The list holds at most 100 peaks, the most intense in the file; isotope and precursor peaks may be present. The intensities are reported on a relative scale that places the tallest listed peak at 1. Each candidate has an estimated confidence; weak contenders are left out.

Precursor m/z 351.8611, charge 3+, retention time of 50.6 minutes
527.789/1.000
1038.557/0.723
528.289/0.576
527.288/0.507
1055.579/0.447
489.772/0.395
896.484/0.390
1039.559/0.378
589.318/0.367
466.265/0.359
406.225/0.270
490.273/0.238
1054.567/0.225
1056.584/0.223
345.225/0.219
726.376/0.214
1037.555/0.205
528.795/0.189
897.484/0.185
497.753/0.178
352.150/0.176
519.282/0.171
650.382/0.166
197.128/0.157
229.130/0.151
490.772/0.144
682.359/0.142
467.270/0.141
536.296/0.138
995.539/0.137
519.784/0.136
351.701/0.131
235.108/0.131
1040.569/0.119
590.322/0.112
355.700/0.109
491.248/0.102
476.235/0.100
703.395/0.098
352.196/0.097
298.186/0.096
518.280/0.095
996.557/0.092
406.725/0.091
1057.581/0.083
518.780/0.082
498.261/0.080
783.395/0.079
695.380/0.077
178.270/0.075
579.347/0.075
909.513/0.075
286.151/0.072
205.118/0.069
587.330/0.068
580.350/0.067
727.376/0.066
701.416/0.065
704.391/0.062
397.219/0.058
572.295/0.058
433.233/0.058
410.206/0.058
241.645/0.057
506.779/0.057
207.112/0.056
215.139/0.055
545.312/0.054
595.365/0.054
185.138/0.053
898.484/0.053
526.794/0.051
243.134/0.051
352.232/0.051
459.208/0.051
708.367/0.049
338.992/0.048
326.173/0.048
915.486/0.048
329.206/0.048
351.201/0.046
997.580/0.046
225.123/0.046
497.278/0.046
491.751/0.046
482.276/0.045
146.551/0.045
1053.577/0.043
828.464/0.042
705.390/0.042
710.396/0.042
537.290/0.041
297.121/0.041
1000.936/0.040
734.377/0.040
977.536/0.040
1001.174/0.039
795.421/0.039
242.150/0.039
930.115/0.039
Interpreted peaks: 215.139 -> a2 | 225.123 -> b2-H2O | 241.645 -> y4^2+ | 243.134 -> b2 | 298.186 -> y5^2+ | 326.173 -> b3-H2O | 329.206 -> z3 | 345.225 -> y3 | 355.700 -> y6^2+ | 397.219 -> y7-H2O^2+ | 406.225 -> y7^2+ | 406.725 -> y7^2+ isotope | 459.208 -> b4 | 466.265 -> z4 | 467.270 -> z4+H | 476.235 -> c4 | 482.276 -> y4 | 527.288 -> prec^2+ | 572.295 -> b5 | 579.347 -> z5 | 589.318 -> c5 | 590.322 -> c5 isotope | 595.365 -> y5 | 695.380 -> z6+H | 710.396 -> y6 | 726.376 -> c6 | 727.376 -> c6 isotope | 783.395 -> c7 | 795.421 -> z7 | 896.484 -> c8 | 897.484 -> c8 isotope | 898.484 -> c8 2nd isotope | 909.513 -> z8+H
Leading candidate: ELTDLHGLR, 99%
Formula: C45H76N14O15
Explained intensity: 32%
Source protein: Protein unc-13 homolog D (UNC13D, Q70J99)
Location: 219-227
Measured neutral mass: 1052.561 Da
Stretches of unproven order: E1-L2

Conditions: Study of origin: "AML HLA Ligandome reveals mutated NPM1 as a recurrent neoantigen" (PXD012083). The biological material was derived from Homo sapiens. Experimental condition: clinical group: acute myeloid leukemia; extract: HLA-bound peptides (immunoprecipitation). No protease was added before measurement. Fragmentation was carried out by EThcD.